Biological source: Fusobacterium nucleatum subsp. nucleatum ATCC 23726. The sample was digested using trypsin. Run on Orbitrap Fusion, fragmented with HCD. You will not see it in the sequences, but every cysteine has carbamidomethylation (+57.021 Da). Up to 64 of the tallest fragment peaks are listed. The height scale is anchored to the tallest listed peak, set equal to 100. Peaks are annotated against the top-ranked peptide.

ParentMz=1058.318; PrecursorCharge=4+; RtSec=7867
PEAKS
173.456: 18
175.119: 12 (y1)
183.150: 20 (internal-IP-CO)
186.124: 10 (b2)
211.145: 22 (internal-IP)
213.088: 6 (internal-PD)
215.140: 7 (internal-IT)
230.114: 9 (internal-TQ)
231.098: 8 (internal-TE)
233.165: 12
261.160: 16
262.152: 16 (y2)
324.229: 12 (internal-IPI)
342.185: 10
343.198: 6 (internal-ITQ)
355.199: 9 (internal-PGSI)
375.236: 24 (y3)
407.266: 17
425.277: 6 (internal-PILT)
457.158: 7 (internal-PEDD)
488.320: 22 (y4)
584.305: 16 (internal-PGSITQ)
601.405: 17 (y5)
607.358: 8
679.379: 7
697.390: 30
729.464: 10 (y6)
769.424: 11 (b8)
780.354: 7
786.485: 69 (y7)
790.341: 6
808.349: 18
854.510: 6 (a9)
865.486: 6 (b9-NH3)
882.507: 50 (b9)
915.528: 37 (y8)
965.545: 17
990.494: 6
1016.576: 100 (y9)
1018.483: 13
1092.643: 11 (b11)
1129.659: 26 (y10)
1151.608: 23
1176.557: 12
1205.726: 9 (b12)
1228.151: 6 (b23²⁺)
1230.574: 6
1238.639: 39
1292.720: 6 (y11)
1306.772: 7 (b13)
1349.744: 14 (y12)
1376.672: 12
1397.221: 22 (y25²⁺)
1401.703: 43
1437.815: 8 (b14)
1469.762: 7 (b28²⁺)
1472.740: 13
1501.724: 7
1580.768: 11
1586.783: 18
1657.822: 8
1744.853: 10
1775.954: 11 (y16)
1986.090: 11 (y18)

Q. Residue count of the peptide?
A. It has 39 residues.

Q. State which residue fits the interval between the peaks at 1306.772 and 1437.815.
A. The gap comes to 131.043. The residue that fits is methionine (M), residue mass 131.040.

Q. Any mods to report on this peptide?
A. None.

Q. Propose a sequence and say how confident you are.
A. GKPGSITQIPILTMPEDDITHPIPDLTGYITEGQIILSR [99%]

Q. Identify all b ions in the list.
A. b2, b8, b9, b11, b12, b13, b14, b23 and b28.

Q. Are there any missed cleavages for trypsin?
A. The peptide contains none.